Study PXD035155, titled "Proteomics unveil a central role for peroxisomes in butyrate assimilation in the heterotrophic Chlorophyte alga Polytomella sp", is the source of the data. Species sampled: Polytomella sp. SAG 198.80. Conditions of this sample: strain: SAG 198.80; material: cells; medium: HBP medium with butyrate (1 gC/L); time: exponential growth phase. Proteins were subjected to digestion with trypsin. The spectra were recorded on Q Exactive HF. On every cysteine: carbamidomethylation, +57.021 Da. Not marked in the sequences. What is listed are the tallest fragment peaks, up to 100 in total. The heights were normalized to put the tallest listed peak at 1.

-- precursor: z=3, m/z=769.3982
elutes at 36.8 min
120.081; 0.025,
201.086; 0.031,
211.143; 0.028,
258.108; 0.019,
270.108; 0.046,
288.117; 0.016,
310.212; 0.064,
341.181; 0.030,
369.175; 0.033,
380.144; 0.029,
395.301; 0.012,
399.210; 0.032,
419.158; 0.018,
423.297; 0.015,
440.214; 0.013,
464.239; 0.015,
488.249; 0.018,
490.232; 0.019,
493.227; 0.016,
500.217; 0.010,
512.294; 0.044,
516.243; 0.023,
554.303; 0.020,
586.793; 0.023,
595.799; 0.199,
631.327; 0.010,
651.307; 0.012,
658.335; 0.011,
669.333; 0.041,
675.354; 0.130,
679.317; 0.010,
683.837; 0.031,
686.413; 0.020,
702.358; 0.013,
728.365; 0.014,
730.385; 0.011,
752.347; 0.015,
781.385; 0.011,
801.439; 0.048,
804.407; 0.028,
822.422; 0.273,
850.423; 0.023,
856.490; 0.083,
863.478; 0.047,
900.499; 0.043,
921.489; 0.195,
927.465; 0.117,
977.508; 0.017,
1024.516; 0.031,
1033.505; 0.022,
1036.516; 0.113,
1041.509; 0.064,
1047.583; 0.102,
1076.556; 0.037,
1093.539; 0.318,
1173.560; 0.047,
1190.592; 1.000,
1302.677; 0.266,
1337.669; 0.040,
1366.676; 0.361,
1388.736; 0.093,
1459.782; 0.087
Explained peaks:
| m/z | ion |
|---|---|
| 631.327 | y5 |
| 702.358 | y6 +A |
| 927.465 | y8 +PQ |
| 464.239 | y8++ |
| 1041.509 | y9 +N |
| 1366.676 | y12 +PEV |
| 683.837 | y12++ |
| 419.158 | b4 |
| 728.365 | b7 +VPL |
| 977.508 | y9-CH4SO |
| 1302.677 | y12-CH4SO |
| 500.217 | b5-H2O |
Candidate peptides:
- MTEGVPLVIPEVNPQAM[Oxidation]SHIK | 90%
Mods: oxidation on M17
Calculated mass: 2305.1810 Da
Cleavages seen: 7 of 20
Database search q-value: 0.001
Source protein: aspartate-semialdehyde dehydrogenase (PPAR00522_LOCUS15410, A0A7S0V6D5)
Residues the ladder does not order: M1-G4, V5-L7, V8-I9, P10-V12, P14-Q15, M17-K21
Looks chimeric with: EAFPGDVFYLHSR, charge 2, m/z 769.37; its peaks: b2 201.086, y3 399.210, y4 512.294, y5 675.354, y6 822.422, y7 921.489, y8 1036.516, y9 1093.539, y10 1190.592